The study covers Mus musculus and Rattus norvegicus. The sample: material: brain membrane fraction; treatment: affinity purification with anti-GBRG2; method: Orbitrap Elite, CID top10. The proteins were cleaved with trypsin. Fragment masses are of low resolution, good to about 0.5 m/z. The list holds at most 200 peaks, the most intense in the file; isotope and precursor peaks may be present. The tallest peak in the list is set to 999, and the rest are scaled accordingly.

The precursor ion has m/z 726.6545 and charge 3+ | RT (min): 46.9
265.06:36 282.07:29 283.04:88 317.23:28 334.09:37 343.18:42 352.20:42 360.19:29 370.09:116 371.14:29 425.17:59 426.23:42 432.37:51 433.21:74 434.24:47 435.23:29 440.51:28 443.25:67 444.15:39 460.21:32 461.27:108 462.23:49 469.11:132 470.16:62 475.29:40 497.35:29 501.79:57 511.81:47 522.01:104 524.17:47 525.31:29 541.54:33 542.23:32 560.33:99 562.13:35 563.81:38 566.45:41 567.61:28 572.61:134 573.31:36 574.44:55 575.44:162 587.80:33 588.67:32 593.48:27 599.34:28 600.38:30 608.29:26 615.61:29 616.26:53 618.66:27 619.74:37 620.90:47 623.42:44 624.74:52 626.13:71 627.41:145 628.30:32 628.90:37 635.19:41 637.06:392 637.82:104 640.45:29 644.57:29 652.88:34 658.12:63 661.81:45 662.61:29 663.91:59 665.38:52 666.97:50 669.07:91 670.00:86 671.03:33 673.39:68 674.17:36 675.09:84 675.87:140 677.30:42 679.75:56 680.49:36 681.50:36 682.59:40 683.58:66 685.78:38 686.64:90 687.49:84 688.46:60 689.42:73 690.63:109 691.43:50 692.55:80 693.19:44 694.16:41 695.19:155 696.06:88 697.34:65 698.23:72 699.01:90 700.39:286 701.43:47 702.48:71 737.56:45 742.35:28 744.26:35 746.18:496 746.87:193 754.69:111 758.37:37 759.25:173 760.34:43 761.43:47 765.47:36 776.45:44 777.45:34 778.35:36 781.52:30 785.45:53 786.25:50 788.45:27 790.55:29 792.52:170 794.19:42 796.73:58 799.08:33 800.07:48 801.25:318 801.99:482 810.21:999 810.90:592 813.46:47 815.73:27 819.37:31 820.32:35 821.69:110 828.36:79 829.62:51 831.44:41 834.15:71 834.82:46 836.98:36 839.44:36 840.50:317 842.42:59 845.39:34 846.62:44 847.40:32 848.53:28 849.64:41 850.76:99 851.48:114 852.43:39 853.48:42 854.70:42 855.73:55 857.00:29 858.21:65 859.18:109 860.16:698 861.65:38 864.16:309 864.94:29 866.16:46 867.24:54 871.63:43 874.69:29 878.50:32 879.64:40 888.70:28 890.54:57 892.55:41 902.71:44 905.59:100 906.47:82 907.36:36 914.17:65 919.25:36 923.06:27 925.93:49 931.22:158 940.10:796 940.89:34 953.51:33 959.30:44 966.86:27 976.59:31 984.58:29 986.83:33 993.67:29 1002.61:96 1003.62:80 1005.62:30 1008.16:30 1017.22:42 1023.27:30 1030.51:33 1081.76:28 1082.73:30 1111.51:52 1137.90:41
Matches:
1. S(+27.99)GQC(+57.02)VQAFETHESDVNSVR (0.45)
2. (+27.99)-SGQC(+57.02)VQAFETHESDVNSVR (0.40)
Positional isomers that this scan does not fully resolve.
Labelled peaks for the leading candidate: y14^2+ = 810.21, y13^2+ = 746.18, y11^2+ = 637.06, b7 = 759.25, y10^2+ = 572.61, b4 = 461.27, y9^2+ = 522.01, y8 = 905.59, b5 = 560.33, b18^2+ = 1002.61, b3-H2O = 283.04, b7 isotope = 760.34, y4 = 475.29